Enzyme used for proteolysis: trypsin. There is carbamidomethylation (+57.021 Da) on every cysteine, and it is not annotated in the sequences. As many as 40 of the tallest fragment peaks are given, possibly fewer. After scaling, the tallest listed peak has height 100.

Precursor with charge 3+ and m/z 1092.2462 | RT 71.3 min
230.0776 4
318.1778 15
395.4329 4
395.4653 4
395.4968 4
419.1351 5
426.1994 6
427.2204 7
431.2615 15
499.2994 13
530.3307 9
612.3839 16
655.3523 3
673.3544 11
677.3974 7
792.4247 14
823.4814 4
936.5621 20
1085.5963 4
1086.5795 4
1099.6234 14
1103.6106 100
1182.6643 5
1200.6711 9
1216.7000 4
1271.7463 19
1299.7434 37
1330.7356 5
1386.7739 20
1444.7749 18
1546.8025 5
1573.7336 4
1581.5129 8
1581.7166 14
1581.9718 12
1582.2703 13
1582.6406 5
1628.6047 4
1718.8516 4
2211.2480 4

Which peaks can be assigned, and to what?
mz,ion
318.1778,y3
419.1351,int. SCGN
427.2204,int. PTID
431.2615,y4
499.2994,b5
530.3307,y5
612.3839,b6
673.3544,int. PTIDFV
677.3974,y6
792.4247,y7
823.4814,b9
936.5621,b10
1085.5963,y10-H2O
1099.6234,b11
1103.6106,y10
1182.6643,b12-H2O
1200.6711,b12
1216.7000,y11
1271.7463,a13
1299.7434,b13
1330.7356,y12
1386.7739,b14
1444.7749,y13
1546.8025,b15

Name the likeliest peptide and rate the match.
LGATRLPGGIYTVSCGNINNLPTIDFVINGK
Est. probability: 99%
Alternatives: n/a

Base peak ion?
m/z 1103.6106 is due to y10, that is, the last 10 residues (PTIDFVINGK), charge 1+.